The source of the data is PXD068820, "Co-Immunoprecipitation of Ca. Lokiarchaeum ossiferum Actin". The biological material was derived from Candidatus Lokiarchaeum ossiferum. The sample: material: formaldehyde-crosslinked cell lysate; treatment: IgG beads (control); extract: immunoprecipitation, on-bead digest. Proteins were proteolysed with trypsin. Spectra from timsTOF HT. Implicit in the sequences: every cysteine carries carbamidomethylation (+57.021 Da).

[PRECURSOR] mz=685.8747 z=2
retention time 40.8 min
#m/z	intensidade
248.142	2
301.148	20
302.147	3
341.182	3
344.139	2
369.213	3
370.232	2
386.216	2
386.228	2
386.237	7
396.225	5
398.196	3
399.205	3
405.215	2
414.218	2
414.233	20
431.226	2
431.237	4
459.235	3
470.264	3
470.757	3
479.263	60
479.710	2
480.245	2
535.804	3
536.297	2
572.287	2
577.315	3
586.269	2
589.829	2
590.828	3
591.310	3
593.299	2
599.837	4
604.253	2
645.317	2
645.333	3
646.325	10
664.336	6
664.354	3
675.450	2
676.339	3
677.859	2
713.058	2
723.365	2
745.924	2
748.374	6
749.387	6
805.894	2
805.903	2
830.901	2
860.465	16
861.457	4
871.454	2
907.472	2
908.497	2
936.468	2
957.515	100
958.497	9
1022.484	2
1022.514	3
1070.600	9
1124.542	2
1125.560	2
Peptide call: TAQLPPVSTPGFR - very strong
Molecular formula: C62H99N17O18; Monoisotopic mass: 1369.7354 Da; Cleavages seen: 6 of 12; Protein: 3-ketoacyl-CoA thiolase (NEF87_001314, A0ABY6HRC0); Protein positions: 248-260; Neutral mass: 1369.735 Da; Order not shown by the fragments: T1-A2, P6-V7, T9-R13
Labelled peaks: 301.148 [b3]; 386.237 [a4]; 396.225 [b4-H2O]; 414.233 [b4]; 459.235 [y4-NH3]; 470.264 [y9-H2O²⁺]; 470.757 [y9-NH3²⁺]; 479.263 [y9²⁺]; 535.804 [y10²⁺]; 577.315 [y5]; 590.828 [y11-H2O²⁺]; 591.310 [b6-NH3]; 599.837 [y11²⁺]; 646.325 [y6-H2O]; 664.336 [y6]; 860.465 [y8]; 957.515 [y9]; 1070.600 [y10]